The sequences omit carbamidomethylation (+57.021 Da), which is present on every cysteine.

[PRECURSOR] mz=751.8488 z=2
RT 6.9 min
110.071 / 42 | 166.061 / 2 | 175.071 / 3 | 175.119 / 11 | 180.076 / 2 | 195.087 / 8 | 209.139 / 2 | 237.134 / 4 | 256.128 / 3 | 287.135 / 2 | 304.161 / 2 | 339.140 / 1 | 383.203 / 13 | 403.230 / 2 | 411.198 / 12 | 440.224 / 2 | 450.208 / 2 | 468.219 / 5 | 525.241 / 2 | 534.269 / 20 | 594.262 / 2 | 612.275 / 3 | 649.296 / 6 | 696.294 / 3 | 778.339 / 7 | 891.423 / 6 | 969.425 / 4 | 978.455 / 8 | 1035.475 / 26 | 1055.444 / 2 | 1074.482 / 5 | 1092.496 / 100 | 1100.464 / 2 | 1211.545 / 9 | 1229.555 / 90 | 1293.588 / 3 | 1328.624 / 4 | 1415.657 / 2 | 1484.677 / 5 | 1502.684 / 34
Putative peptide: SSVHGGSIEDMVER
Reliability: secure
Modifications: none
Formula: C60H99N19O24S
Precursor mass error: -0.0 ppm
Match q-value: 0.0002
Measured neutral mass: 1501.683 Da
Residues whose order the peaks leave open: none
Annotated peaks: {"y_1": 175.119, "y_2": 304.161, "y_3": 403.230, "y_4": 534.269, "y_5": 649.296, "y_6": 778.339, "y_7": 891.423, "y_8": 978.455, "y_9": 1035.475, "y_10": 1092.496, "y_11": 1229.555, "y_12": 1328.624, "y_13": 1415.657, "b_2": 175.071, "b_4": 411.198, "b_5": 468.219, "b_6": 525.241, "b_7": 612.275, "b_10": 969.425, "b_11": 1100.464, "y_2-NH3": 287.135, "y_10-H2O": 1074.482, "y_11-H2O": 1211.545, "b_3-H2O": 256.128, "b_5-H2O": 450.208, "b_7-H2O": 594.262, "a_4": 383.203, "a_5": 440.224, "prec": 1502.684, "int(HG)": 195.087, "int(VH-CO)": 209.139, "int(VH)": 237.134, "int(HGGS)": 339.140, "imm H": 110.071}

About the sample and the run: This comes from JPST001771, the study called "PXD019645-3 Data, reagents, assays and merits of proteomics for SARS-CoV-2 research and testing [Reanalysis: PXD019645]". Sample conditions: material: cells. Peptides were generated by digestion with trypsin. Recorded on Orbitrap Fusion Lumos.